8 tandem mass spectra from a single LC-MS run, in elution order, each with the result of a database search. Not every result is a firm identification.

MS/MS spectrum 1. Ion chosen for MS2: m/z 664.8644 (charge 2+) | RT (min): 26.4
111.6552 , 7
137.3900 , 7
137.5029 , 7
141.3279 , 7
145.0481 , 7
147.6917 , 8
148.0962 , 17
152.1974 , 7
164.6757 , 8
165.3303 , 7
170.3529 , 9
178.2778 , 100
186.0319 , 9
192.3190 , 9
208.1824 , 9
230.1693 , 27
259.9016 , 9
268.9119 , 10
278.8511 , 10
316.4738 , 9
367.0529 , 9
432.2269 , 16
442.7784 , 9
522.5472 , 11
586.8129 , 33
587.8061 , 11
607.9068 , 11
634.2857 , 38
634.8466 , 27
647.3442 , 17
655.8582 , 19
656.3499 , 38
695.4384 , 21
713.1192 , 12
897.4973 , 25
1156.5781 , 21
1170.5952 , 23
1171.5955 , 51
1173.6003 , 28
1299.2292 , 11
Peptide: no reliable match

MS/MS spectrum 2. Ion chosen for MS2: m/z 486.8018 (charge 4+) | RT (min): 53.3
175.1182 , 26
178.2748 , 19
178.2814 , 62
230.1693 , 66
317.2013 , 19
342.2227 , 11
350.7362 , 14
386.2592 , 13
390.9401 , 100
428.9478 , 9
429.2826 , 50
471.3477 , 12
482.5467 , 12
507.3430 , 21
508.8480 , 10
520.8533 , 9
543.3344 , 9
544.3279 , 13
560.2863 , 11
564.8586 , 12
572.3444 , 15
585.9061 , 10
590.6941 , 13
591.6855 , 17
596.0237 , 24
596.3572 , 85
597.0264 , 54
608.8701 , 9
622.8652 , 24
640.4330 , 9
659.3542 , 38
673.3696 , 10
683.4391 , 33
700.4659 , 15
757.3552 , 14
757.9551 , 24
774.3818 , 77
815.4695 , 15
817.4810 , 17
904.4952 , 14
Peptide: (tmt)-SLNDDLK(tmt)PAK(tmt)R, probability 0.99
Annotation:
175.1182 , 26 y1
178.2748 , 19 unknown
178.2814 , 62 unknown
230.1693 , 66 intact tag
317.2013 , 19 b1
342.2227 , 11 y4-NH3²⁺
350.7362 , 14 y4²⁺
386.2592 , 13 unknown
390.9401 , 100 y6³⁺
428.9478 , 9 unknown
429.2826 , 50 y7³⁺
471.3477 , 12 int LK(tmt)
482.5467 , 12 prec-NH3⁴⁺
507.3430 , 21 unknown
508.8480 , 10 unknown
520.8533 , 9 y5-NH3²⁺
543.3344 , 9 y10³⁺
544.3279 , 13 b3
560.2863 , 11 unknown
564.8586 , 12 unknown
572.3444 , 15 unknown
585.9061 , 10 y6²⁺
590.6941 , 13 b10³⁺
591.6855 , 17 unknown
596.0237 , 24 unknown
596.3572 , 85 unknown
597.0264 , 54 unknown
608.8701 , 9 unknown
622.8652 , 24 b7²⁺
640.4330 , 9 unknown
659.3542 , 38 b4
673.3696 , 10 unknown
683.4391 , 33 y4-NH3
700.4659 , 15 y4
757.3552 , 14 b5-NH3
757.9551 , 24 y9²⁺
774.3818 , 77 b5
815.4695 , 15 unknown
817.4810 , 17 unknown
904.4952 , 14 unknown

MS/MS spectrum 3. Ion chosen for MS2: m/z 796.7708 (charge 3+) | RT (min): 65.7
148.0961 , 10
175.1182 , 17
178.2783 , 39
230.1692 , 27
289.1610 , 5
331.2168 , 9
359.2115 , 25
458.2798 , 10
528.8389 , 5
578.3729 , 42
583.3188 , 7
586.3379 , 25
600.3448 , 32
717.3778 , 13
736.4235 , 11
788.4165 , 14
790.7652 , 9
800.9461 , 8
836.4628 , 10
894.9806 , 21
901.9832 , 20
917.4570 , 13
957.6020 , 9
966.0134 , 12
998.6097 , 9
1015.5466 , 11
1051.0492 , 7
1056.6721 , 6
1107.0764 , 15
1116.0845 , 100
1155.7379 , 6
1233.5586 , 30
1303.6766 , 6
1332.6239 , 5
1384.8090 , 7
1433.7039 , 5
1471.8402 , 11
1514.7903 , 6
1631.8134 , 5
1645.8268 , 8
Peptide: (tmt)-EVQMAESGGDLVK(tmt)PGGSLR, probability 0.65 / (tmt)-EVQMAESGGDVLK(tmt)PGGSLR, probability 0.10
Annotation for the first candidate:
148.0961 , 10 unknown
175.1182 , 17 y1
178.2783 , 39 unknown
230.1692 , 27 intact tag
289.1610 , 5 unknown
331.2168 , 9 a1
359.2115 , 25 b1
458.2798 , 10 b2
528.8389 , 5 unknown
578.3729 , 42 y9²⁺
583.3188 , 7 unknown
586.3379 , 25 b3
600.3448 , 32 unknown
717.3778 , 13 b4
736.4235 , 11 y13²⁺
788.4165 , 14 b5
790.7652 , 9 prec-H2O³⁺
800.9461 , 8 y14²⁺
836.4628 , 10 y15²⁺
894.9806 , 21 unknown
901.9832 , 20 b13²⁺
917.4570 , 13 b6
957.6020 , 9 unknown
966.0134 , 12 y17²⁺
998.6097 , 9 unknown
1015.5466 , 11 y18²⁺
1051.0492 , 7 b17²⁺
1056.6721 , 6 unknown
1107.0764 , 15 unknown
1116.0845 , 100 unknown
1155.7379 , 6 y9
1233.5586 , 30 b10
1303.6766 , 6 unknown
1332.6239 , 5 unknown
1384.8090 , 7 y12
1433.7039 , 5 unknown
1471.8402 , 11 y13
1514.7903 , 6 unknown
1631.8134 , 5 unknown
1645.8268 , 8 unknown

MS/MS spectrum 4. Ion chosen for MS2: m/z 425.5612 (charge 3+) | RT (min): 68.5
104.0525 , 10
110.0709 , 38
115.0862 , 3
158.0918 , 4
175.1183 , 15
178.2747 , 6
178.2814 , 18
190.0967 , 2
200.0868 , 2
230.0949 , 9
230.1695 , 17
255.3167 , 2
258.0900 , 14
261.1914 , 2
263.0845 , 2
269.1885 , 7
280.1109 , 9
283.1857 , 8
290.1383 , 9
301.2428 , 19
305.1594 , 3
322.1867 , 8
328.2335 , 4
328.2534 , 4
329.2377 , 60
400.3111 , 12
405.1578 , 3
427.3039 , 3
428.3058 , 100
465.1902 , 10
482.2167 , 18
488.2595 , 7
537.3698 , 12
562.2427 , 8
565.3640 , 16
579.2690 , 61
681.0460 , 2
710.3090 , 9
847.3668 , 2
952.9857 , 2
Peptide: (tmt)-VVHMPC(cam)FR, probability 0.99
Annotation:
104.0525 , 10 immonium M
110.0709 , 38 immonium H
115.0862 , 3 unknown
158.0918 , 4 y1-NH3
175.1183 , 15 y1
178.2747 , 6 unknown
178.2814 , 18 unknown
190.0967 , 2 unknown
200.0868 , 2 unknown
230.0949 , 9 int PC(cam)-CO
230.1695 , 17 intact tag
255.3167 , 2 unknown
258.0900 , 14 int PC(cam)
261.1914 , 2 unknown
263.0845 , 2 unknown
269.1885 , 7 unknown
280.1109 , 9 unknown
283.1857 , 8 b3²⁺
290.1383 , 9 y4²⁺
301.2428 , 19 a1
305.1594 , 3 y2-NH3
322.1867 , 8 y2
328.2335 , 4 unknown
328.2534 , 4 unknown
329.2377 , 60 b1
400.3111 , 12 a2
405.1578 , 3 int PC(cam)F
427.3039 , 3 unknown
428.3058 , 100 b2
465.1902 , 10 y3-NH3
482.2167 , 18 y3
488.2595 , 7 unknown
537.3698 , 12 a3
562.2427 , 8 y4-NH3
565.3640 , 16 b3
579.2690 , 61 y4
681.0460 , 2 unknown
710.3090 , 9 y5
847.3668 , 2 y6
952.9857 , 2 unknown

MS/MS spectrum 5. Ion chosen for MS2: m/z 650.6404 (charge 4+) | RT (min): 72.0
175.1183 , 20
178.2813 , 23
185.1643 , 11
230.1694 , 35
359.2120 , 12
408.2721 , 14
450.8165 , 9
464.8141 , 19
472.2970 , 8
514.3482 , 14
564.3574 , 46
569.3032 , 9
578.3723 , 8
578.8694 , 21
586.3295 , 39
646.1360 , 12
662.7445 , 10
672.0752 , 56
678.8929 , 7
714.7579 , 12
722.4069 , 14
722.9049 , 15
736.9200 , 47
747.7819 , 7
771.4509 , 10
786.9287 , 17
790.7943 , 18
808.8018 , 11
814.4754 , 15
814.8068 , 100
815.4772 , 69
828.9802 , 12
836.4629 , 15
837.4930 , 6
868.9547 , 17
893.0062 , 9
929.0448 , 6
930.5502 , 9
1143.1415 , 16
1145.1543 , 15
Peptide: (tmt)-EVK(tmt)LVESGGDLAK(tmt)PGGSLR, probability 0.75
Annotation:
175.1183 , 20 y1
178.2813 , 23 unknown
185.1643 , 11 unknown
230.1694 , 35 intact tag
359.2120 , 12 b1
408.2721 , 14 b3²⁺
450.8165 , 9 unknown
464.8141 , 19 b4²⁺
472.2970 , 8 y7²⁺
514.3482 , 14 b5²⁺
564.3574 , 46 y9²⁺
569.3032 , 9 y6-NH3
578.3723 , 8 unknown
578.8694 , 21 b6²⁺
586.3295 , 39 y6
646.1360 , 12 prec-H2O⁴⁺
662.7445 , 10 unknown
672.0752 , 56 b13³⁺
678.8929 , 7 y12²⁺
714.7579 , 12 y17³⁺
722.4069 , 14 y13²⁺
722.9049 , 15 y13²⁺ iso1
736.9200 , 47 b10²⁺
747.7819 , 7 y18³⁺
771.4509 , 10 b17³⁺
786.9287 , 17 y14²⁺
790.7943 , 18 unknown
808.8018 , 11 unknown
814.4754 , 15 unknown
814.8068 , 100 unknown
815.4772 , 69 unknown
828.9802 , 12 b12²⁺
836.4629 , 15 y15²⁺
837.4930 , 6 unknown
868.9547 , 17 unknown
893.0062 , 9 y16²⁺
929.0448 , 6 unknown
930.5502 , 9 unknown
1143.1415 , 16 unknown
1145.1543 , 15 unknown

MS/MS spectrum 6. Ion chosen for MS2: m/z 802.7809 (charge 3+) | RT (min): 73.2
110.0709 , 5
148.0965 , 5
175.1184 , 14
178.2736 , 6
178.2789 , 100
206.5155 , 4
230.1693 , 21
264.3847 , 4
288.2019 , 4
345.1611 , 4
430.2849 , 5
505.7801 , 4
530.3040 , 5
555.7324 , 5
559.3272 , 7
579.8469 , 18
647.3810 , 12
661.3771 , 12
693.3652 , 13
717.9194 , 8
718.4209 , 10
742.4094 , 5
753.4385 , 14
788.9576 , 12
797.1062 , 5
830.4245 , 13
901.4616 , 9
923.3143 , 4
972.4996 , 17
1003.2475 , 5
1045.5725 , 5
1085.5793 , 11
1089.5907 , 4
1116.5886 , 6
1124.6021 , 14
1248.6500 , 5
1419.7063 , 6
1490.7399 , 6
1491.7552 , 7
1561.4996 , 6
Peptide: (tmt)-SIEK(tmt)AGNYLAAHYQNLR, probability 0.99
Annotation:
110.0709 , 5 immonium H
148.0965 , 5 unknown
175.1184 , 14 y1
178.2736 , 6 unknown
178.2789 , 100 unknown
206.5155 , 4 unknown
230.1693 , 21 intact tag
264.3847 , 4 unknown
288.2019 , 4 y2
345.1611 , 4 unknown
430.2849 , 5 b2
505.7801 , 4 unknown
530.3040 , 5 y4
555.7324 , 5 unknown
559.3272 , 7 b3
579.8469 , 18 b7²⁺
647.3810 , 12 unknown
661.3771 , 12 b8²⁺
693.3652 , 13 y5
717.9194 , 8 b9²⁺
718.4209 , 10 b9²⁺ iso1
742.4094 , 5 unknown
753.4385 , 14 b10²⁺
788.9576 , 12 b11²⁺
797.1062 , 5 prec-NH3³⁺
830.4245 , 13 y6
901.4616 , 9 y7
923.3143 , 4 unknown
972.4996 , 17 y8
1003.2475 , 5 unknown
1045.5725 , 5 y16²⁺
1085.5793 , 11 y9
1089.5907 , 4 unknown
1116.5886 , 6 unknown
1124.6021 , 14 unknown
1248.6500 , 5 y10
1419.7063 , 6 y12
1490.7399 , 6 y13
1491.7552 , 7 y13 iso1
1561.4996 , 6 unknown

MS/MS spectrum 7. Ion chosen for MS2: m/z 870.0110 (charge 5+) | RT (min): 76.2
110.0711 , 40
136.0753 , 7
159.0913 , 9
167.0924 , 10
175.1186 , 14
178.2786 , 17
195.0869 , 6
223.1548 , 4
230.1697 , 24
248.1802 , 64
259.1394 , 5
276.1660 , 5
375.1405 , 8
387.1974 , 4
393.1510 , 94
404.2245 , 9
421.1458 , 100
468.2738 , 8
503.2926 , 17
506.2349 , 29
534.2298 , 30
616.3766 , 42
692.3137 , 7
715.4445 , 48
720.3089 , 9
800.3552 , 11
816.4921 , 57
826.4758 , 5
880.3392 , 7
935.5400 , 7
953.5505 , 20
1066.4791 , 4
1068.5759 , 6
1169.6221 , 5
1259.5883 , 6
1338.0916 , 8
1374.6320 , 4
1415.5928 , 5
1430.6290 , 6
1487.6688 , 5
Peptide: (tmt)-Q(-nh3)DGHLWC(cam)STTSNYEQDQK(tmt)YSFC(cam)TDHTVLVQTR, probability 0.15 / (tmt)-QDGHLWC(cam)STTSN(-nh3)YEQDQK(tmt)YSFC(cam)TDHTVLVQTR, probability 0.15
Annotation for the first candidate:
110.0711 , 40 immonium H
136.0753 , 7 immonium Y
159.0913 , 9 immonium W
167.0924 , 10 int GH-CO
175.1186 , 14 y1
178.2786 , 17 unknown
195.0869 , 6 int GH
223.1548 , 4 unknown
230.1697 , 24 intact tag
248.1802 , 64 unknown
259.1394 , 5 y2-NH3
276.1660 , 5 y2
375.1405 , 8 unknown
387.1974 , 4 y3-NH3
393.1510 , 94 unknown
404.2245 , 9 y3
421.1458 , 100 unknown
468.2738 , 8 y8-H2O²⁺
503.2926 , 17 y4
506.2349 , 29 unknown
534.2298 , 30 unknown
616.3766 , 42 y5
692.3137 , 7 unknown
715.4445 , 48 y6
720.3089 , 9 unknown
800.3552 , 11 b12²⁺
816.4921 , 57 y7
826.4758 , 5 unknown
880.3392 , 7 unknown
935.5400 , 7 y8-H2O
953.5505 , 20 y8
1066.4791 , 4 unknown
1068.5759 , 6 y9
1169.6221 , 5 y10
1259.5883 , 6 unknown
1338.0916 , 8 unknown
1374.6320 , 4 unknown
1415.5928 , 5 unknown
1430.6290 , 6 unknown
1487.6688 , 5 unknown

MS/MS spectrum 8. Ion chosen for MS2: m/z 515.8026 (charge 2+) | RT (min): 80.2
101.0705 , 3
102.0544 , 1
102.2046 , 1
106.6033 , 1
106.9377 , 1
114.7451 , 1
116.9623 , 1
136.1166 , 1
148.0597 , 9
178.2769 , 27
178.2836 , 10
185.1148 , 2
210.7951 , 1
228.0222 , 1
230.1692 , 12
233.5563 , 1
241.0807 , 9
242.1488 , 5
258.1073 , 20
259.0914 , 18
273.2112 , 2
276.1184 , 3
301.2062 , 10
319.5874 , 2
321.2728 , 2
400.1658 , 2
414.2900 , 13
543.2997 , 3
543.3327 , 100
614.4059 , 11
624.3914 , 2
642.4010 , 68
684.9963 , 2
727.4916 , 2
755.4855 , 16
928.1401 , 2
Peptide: (tmt)-ALEVLQE, probability 0.99
Annotation:
101.0705 , 3 immonium Q
102.0544 , 1 immonium E
102.2046 , 1 unknown
106.6033 , 1 unknown
106.9377 , 1 unknown
114.7451 , 1 unknown
116.9623 , 1 unknown
136.1166 , 1 unknown
148.0597 , 9 y1
178.2769 , 27 unknown
178.2836 , 10 unknown
185.1148 , 2 unknown
210.7951 , 1 unknown
228.0222 , 1 unknown
230.1692 , 12 intact tag
233.5563 , 1 unknown
241.0807 , 9 unknown
242.1488 , 5 int LQ
258.1073 , 20 y2-H2O
259.0914 , 18 y2-NH3
273.2112 , 2 a1
276.1184 , 3 y2
301.2062 , 10 b1
319.5874 , 2 unknown
321.2728 , 2 unknown
400.1658 , 2 unknown
414.2900 , 13 b2
543.2997 , 3 unknown
543.3327 , 100 b3
614.4059 , 11 a4
624.3914 , 2 b4-H2O
642.4010 , 68 b4
684.9963 , 2 unknown
727.4916 , 2 a5
755.4855 , 16 b5
928.1401 , 2 unknown

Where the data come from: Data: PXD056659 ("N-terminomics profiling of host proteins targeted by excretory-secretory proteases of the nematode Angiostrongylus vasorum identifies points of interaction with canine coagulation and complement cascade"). Species in the dataset: Canis lupus familiaris and Angiostrongylus vasorum. Sample conditions: material: serum; health: healthy; tmt channels: Angiostrongylus vasorum ESP-treated and PBS control, 5 dogs each; extract: post-polymer N-terminal peptides (TAILS). Enzyme used for proteolysis: trypsin. These are HCD spectra acquired on Orbitrap Fusion Lumos.